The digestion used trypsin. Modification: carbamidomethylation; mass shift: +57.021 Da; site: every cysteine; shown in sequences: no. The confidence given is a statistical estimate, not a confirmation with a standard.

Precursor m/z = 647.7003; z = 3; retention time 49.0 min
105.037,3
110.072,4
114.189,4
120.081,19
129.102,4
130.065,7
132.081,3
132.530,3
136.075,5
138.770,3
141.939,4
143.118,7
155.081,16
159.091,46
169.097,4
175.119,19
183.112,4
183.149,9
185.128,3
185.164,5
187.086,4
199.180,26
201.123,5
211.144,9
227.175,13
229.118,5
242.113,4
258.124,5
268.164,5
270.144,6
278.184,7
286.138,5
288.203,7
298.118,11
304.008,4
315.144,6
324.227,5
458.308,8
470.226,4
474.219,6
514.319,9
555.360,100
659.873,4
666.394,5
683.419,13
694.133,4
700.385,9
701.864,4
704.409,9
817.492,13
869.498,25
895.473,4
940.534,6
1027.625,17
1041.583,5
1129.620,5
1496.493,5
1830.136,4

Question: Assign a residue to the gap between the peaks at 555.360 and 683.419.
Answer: For a gap of 128.059, the match is glutamine (Q), with residue mass 128.059.

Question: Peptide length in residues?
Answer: A total of 18 residues.

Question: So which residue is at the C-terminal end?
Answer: Arginine (R)

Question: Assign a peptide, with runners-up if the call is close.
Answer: LLSSLADLSTAWQPAVLR
Conf.: 99%

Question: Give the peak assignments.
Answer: Imm-W (159.09), int(PA) (169.10), y1 (175.12), int(LS-H2O) (183.11), int(LA) (185.13), a2 (199.18), int(LS) (201.12), b2 (227.18), int(DL) (229.12), int(AW) (258.12), int(PAV) (268.16), y5²⁺ (278.18), y2 (288.20), int(WQ) (315.14), y4 (458.31), b5 (514.32), y5 (555.36), y6-NH3 (666.39), y6 (683.42), b7 (700.39), y7 (869.50), y8 (940.53), y9 (1041.58)

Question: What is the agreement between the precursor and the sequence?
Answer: Calculated m/z: 647.6983; error: +3.1 ppm.

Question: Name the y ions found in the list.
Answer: y1, y2, y4, y5, y6, y7, y8 and y9.